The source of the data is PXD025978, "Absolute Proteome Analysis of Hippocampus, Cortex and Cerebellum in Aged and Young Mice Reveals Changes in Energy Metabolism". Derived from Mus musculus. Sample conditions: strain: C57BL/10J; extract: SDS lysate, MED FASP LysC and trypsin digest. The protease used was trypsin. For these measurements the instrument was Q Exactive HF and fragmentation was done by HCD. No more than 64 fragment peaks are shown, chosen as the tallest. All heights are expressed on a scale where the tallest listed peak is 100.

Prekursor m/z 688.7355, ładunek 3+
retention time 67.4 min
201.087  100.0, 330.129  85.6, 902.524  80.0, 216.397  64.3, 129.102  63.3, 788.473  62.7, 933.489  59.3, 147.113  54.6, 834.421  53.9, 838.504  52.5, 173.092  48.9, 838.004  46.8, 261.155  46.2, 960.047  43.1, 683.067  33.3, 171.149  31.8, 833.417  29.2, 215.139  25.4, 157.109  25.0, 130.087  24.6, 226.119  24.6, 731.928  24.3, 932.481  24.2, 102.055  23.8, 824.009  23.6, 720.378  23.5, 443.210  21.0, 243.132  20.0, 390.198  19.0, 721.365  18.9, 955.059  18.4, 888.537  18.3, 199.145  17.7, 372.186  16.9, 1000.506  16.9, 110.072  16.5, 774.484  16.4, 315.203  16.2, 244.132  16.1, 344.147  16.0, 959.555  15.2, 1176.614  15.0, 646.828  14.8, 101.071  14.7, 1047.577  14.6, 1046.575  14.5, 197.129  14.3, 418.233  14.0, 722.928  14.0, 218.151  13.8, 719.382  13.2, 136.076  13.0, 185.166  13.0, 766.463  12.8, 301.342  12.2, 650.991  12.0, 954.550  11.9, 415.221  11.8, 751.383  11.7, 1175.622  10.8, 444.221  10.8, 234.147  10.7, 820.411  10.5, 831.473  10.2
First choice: RPPVLRAGVNTVTTLVENK [very likely, 90%]
Error: -0.2 ppm
Cleavages seen: 6 of 18
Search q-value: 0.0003
Neutral mass: 2063.185 Da
Ion assignments: y1 = 147.113 | y2 = 261.155 | y3 = 390.198 | y18++ = 954.550 | b14++ = 731.928 | b15++ = 788.473 | b16++ = 838.004 | b17++ = 902.524 | b18++ = 959.555 | y1-H2O = 129.102 | y1-NH3 = 130.087 | y2-NH3 = 244.132 | y3-H2O = 372.186 | b14-H2O++ = 722.928 | p-NH3+++ = 683.067 | E immonium = 102.055 | b16++ M+1 = 838.504 | y18++ M+1 = 955.059